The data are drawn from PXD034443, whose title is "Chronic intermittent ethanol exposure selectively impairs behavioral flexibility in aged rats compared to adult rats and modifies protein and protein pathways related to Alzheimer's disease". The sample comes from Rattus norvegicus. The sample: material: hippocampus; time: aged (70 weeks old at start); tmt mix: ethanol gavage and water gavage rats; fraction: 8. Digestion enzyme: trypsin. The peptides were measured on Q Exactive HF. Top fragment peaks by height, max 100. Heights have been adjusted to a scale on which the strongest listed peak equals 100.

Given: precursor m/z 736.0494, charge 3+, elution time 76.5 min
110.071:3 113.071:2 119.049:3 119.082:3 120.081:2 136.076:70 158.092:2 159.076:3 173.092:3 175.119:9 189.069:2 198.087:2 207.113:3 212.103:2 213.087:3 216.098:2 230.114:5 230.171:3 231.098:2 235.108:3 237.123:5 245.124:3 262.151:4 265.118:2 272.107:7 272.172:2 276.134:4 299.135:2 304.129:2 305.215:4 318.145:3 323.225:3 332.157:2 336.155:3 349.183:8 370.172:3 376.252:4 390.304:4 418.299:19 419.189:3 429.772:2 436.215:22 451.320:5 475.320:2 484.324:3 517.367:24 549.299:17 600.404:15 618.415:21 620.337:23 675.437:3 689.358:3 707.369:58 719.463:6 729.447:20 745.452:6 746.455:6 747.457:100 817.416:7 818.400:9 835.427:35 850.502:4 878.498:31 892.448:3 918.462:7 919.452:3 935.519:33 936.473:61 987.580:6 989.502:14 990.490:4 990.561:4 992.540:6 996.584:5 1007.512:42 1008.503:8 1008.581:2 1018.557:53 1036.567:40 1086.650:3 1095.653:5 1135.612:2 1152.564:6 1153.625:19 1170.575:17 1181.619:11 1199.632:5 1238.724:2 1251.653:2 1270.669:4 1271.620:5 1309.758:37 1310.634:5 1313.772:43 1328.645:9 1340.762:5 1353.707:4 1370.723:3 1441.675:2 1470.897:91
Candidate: (+304.21)-LVTEMGTYATQSALSSSR 0.99
Chemical formula: C87[13C]7H157N23[15N]2O33S
Calculated monoisotopic mass: 2205.1272 Da
Mass error: -0.4 ppm
Share of listed intensity explained: 74%
Bonds covered: 17 of 17
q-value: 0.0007
Protein: Coatomer subunit beta (Copb1, P23514)
Residues: 514-531
Precursor neutral mass: 2205.126 Da
Order not fixed by the main ion series: none
Fragment assignments: 175.119 is y(1) | 262.151 is y(2) | 349.183 is y(3) | 436.215 is y(4) | 549.299 is y(5) | 620.337 is y(6) | 707.369 is y(7) | 835.427 is y(8) | 936.473 is y(9) | 1007.512 is y(10) | 1170.575 is y(11) | 1271.620 is y(12) | 1328.645 is y(13) | 418.299 is b(1) | 517.367 is b(2) | 618.415 is b(3) | 747.457 is b(4) | 878.498 is b(5) | 935.519 is b(6) | 1036.567 is b(7) | 1199.632 is b(8) | 1270.669 is b(9) | 158.092 is y(1)-NH3 | 245.124 is y(2)-NH3 | 332.157 is y(3)-NH3 | 419.189 is y(4)-NH3 | 689.358 is y(7)-H2O | 817.416 is y(8)-H2O | 818.400 is y(8)-NH3 | 918.462 is y(9)-H2O | 919.452 is y(9)-NH3 | 989.502 is y(10)-H2O | 990.490 is y(10)-NH3 | 1152.564 is y(11)-H2O | 1310.634 is y(13)-H2O | 1441.675 is y(14)-H2O | 600.404 is b(3)-H2O | 729.447 is b(4)-H2O | 1018.557 is b(7)-H2O | 1181.619 is b(8)-H2O | 1353.707 is b(10)-H2O | 390.304 is a(1) | 719.463 is a(4) | 850.502 is a(5) | 159.076 is internal GT | 173.092 is internal AT | 189.069 is internal MG | 198.087 is internal QS-H2O | 207.113 is internal YA-CO | 212.103 is internal TQ-H2O | 213.087 is internal TE-H2O | 216.098 is internal QS | 230.114 is internal TQ | 231.098 is internal TE | 235.108 is internal YA | 237.123 is internal TY-CO | 265.118 is internal TY | 318.145 is internal TYA-H2O | 336.155 is internal TYA | 136.076 is Y immonium | 305.215 is cleaved tag